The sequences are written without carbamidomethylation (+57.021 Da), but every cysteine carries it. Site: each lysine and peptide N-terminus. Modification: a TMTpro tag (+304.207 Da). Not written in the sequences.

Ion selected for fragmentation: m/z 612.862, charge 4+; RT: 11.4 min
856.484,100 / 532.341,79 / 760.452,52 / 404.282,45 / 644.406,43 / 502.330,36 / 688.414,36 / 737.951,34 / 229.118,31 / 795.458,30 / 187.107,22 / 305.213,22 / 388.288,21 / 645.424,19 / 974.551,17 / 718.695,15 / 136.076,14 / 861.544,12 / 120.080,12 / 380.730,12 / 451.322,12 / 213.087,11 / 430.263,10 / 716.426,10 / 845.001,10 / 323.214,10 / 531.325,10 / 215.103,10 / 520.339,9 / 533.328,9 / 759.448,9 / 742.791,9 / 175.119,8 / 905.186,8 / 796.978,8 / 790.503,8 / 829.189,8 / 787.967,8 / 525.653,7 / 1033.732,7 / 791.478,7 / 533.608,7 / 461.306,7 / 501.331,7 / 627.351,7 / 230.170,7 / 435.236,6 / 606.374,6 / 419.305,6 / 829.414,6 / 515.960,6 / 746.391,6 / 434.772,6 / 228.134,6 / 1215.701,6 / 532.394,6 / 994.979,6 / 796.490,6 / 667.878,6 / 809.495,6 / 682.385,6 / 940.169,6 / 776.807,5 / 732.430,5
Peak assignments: 175.119 [y1] | 531.325 [y5] | 644.406 [y6] | 759.448 [y7] | 856.484 [y8] | 430.263 [y9(3+)] | 688.414 [y10(2+)] | 737.951 [y11(2+)] | 795.458 [y12(2+)] | 845.001 [y13(2+)] | 682.385 [y16(3+)] | 404.282 [b1] | 532.341 [b2] | 645.424 [b3] | 760.452 [b4] | 974.551 [b6] | 796.978 [b9(2+)] | 787.967 [b9-H2O(2+)] | 187.107 [internal VS] | 213.087 [internal PD] | 215.103 [internal DV] | 229.118 [internal ID] | 502.330 [internal SK-H2O] | 520.339 [internal SK] | 305.213 [intact tag]
Rank 1: VQIDVDVSKPDLTAALR, firm
PTMs: only the fixed ones; Calculated monoisotopic mass: 2447.4245 Da; Matched intensity: 68%; Backbone bonds with an ion: 13 of 16; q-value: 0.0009; Protein match: Vimentin (VIM, P08670); Position in protein: 254-270; Species: Homo sapiens; Measured neutral mass: 2447.419 Da; Cleavage: one end was not made by the enzyme; Order not fixed by the main ion series: T13-L16

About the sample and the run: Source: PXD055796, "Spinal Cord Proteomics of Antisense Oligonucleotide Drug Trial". The sample analysed here came from Homo sapiens. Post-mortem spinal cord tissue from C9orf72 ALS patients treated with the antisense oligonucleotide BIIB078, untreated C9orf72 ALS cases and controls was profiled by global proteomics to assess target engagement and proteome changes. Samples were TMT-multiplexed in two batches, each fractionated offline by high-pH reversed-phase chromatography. Experimental condition: run type: fraction series; material: spinal cord tissue; extract: high-pH reversed-phase peptide fraction; fraction: 06. Proteins were cut into peptides with trypsin. Instrument: Orbitrap Astral, HCD.